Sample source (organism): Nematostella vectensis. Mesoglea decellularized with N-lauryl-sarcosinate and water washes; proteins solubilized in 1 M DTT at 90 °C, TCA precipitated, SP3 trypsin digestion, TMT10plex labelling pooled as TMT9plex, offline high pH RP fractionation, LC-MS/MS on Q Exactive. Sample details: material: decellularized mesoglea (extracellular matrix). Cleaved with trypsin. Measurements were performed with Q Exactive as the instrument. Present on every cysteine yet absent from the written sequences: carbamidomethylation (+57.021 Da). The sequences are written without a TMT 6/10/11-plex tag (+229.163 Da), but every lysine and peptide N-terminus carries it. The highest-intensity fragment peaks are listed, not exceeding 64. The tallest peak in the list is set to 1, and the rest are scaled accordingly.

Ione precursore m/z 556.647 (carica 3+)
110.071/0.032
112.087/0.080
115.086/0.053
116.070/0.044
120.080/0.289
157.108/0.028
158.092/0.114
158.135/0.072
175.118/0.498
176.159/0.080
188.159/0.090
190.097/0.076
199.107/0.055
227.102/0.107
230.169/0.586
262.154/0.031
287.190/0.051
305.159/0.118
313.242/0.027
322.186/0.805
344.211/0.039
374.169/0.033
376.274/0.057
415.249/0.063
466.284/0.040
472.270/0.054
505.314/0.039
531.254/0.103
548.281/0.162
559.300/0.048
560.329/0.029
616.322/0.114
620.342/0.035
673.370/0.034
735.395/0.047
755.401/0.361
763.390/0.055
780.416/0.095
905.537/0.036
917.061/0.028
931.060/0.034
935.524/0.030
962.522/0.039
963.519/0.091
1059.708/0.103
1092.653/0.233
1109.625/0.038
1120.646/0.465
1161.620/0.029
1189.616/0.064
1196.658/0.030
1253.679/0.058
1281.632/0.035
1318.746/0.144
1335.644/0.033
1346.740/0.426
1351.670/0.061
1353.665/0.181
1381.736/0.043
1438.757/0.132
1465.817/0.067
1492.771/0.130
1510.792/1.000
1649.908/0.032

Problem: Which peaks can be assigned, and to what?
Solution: y1 +R = 175.118, y2 +F = 322.186, y4 +PE = 548.281, y5 +K = 905.537, y7 +GF = 1109.625, y8 +S = 1196.658, y9 +G = 1253.679, y11 +GA = 1381.736, b1 +G = 287.190, b2 +G = 344.211, b3 +A = 415.249, b4 +G = 472.270, b5 +S = 559.300, b6 +G = 616.322, b7 +F = 763.390, b8 +K = 1120.646, b10 +PE = 1346.740, y1-H2O = 157.108, y1-NH3 = 158.092, y2-NH3 = 305.159, y4-NH3 = 531.254, a7 = 735.395, a8 = 1092.653, a10 = 1318.746, PE-CO internal = 199.107, PE internal = 227.102, PEF internal = 374.169, imm(R-NH3) = 112.087, imm(F) = 120.080, intact tag = 230.169

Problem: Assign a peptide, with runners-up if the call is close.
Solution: GGAGSGFKPEFR
Reliability: secure
Other contenders: none

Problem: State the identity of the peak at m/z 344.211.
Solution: At m/z 344.211: b2, corresponding to the first 2 residues (GG), charge 1+.

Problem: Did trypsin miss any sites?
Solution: There are none.

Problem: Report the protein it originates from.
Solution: Plectin/eS10 N-terminal domain-containing protein (NEMVEDRAFT_v1g239161, A7RLM9), residues 138 to 149.

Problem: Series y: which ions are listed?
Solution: y1, y2, y4, y5, y7, y8, y9 and y11.